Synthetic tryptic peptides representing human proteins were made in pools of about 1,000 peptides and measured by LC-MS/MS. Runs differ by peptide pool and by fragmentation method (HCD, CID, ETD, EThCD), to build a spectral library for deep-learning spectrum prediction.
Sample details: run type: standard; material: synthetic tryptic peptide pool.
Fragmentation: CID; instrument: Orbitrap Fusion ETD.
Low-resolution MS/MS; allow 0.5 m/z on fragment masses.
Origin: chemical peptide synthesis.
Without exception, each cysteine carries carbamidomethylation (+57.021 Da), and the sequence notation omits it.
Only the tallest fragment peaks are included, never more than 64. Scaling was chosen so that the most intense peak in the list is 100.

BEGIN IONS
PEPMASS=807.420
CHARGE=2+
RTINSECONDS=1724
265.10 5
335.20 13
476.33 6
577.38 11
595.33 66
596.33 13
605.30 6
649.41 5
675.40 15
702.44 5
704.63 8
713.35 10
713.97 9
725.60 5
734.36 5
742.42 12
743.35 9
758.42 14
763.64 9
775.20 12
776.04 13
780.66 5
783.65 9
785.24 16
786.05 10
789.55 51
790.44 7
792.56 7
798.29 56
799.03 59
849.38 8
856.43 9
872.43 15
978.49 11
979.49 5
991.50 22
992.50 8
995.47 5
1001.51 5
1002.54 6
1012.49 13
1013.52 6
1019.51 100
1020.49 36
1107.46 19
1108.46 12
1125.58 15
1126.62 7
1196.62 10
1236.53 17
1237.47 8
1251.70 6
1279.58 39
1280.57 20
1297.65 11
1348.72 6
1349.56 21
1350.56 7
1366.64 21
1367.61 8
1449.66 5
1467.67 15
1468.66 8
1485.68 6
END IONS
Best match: STQTALRNFPYSTK, confident
PTMs: none | Formula: C71H112N20O23 | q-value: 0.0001 | Precursor neutral mass: 1612.825 Da
Fragment ions:
335.20	y3
595.33	y5
596.33	y5 iso1
649.41	y11++
713.35	y12++
734.36	b13++
742.42	y6
758.42	b7
798.29	precursor-H2O++
856.43	y7
872.43	b8
991.50	a9
995.47	y8-NH3
1001.51	b9-H2O
1002.54	b9-NH3
1012.49	y8
1013.52	y8 iso1
1019.51	b9
1020.49	b9 iso1
1125.58	y9
1126.62	y9 iso1
1196.62	y10
1251.70	a11
1279.58	b11
1280.57	b11 iso1
1297.65	y11
1348.72	b12-H2O
1349.56	b12-NH3
1350.56	b12-NH3 iso1
1366.64	b12
1367.61	b12 iso1
1449.66	b13-H2O
1467.67	b13
1468.66	b13 iso1